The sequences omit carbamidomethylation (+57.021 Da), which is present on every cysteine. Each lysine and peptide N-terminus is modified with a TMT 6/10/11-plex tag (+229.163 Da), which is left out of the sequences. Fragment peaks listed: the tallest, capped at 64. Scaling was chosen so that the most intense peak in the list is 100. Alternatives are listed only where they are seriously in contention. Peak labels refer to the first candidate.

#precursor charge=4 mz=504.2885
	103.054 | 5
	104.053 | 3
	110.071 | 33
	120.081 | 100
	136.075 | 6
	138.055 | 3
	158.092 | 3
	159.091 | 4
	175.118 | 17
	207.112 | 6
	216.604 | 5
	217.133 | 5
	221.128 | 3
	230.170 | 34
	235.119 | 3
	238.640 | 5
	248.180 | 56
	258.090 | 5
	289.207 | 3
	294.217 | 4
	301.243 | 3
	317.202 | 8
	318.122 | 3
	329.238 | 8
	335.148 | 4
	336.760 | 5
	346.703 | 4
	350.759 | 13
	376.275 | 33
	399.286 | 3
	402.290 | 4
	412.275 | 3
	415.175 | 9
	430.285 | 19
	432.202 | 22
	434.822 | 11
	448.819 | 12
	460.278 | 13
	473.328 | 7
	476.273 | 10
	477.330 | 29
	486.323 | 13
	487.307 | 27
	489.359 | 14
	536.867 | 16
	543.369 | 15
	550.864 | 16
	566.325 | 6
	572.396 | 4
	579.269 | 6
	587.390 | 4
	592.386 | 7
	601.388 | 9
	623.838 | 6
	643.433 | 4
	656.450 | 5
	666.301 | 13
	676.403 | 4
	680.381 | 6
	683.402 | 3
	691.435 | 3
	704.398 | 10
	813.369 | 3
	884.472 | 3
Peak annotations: 120.081 imm. F, 158.092 y1-17, 175.118 y1, 216.604 y3(2+), 230.170 cleaved tag, 294.217 b1(2+), 318.122 y2-17, 335.148 y2, 350.759 b2(2+), 399.286 b3(2+), 415.175 y3-17, 432.202 y3, 448.819 b4(2+), 477.330 b5(2+), 550.864 b6(2+), 579.269 y4, 592.386 b7-18(2+), 601.388 b7(2+), 666.301 y5, 813.369 y6
Suggested sequence: KLPVGFTFSFPCR
P(correct): 99%
Calculated mass: 2013.1276 Da
Bonds covered: 12 of 12
Source protein: Hexokinase-1 (Hk1, P17710)
Residues: 203-215
Taxon: Mus musculus

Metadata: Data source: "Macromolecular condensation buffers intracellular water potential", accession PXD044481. Species of origin: Mus musculus. Cleavage enzyme: trypsin. The fragmentation method was HCD, and the measurements were made on Q Exactive.